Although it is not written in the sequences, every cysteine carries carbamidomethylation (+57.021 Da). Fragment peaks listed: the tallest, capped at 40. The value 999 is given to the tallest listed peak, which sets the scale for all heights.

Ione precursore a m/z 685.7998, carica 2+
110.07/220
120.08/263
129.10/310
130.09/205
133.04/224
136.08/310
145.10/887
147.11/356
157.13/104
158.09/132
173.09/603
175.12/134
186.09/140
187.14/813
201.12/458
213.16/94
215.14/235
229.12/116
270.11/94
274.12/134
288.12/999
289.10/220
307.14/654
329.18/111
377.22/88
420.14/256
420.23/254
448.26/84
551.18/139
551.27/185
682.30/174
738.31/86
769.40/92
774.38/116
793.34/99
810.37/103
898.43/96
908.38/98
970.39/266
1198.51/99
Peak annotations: 147.11 is y1 +K; 307.14 is y2 +C; 420.23 is y3 +I; 551.27 is y4 +M; 682.30 is y5 +M; 810.37 is y6 +Q; 970.39 is y7 +C; 1198.51 is y9 +DI; 173.09 is b2 +TA; 288.12 is b3 +D; 129.10 is y1-H2O; 130.09 is y1-NH3; 793.34 is y6-NH3; 270.11 is b3-H2O; 145.10 is a2; 201.12 is DI-CO internal; 229.12 is DI internal; 274.12 is IC internal; 289.10 is CQ internal; 420.14 is CQM internal; 551.18 is CQMM internal; 133.04 is imm C(cam)
Likeliest peptide: TADICQMMICK, confident, 99%
Modified residues: only the fixed ones; Chemical formula: C54H95N15O18S4; Theoretical neutral mass: 1369.5862 Da; Precursor error: -0.9 ppm; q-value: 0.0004; Measured neutral mass: 1369.585 Da; Order not shown by the fragments: T1-A2

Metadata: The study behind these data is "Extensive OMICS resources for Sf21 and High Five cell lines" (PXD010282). Species in the dataset: Spodoptera frugiperda and Trichoplusia ni. The peptides result from digestion with trypsin. Fragments with a clear isotope pattern were recalculated as singly charged ions.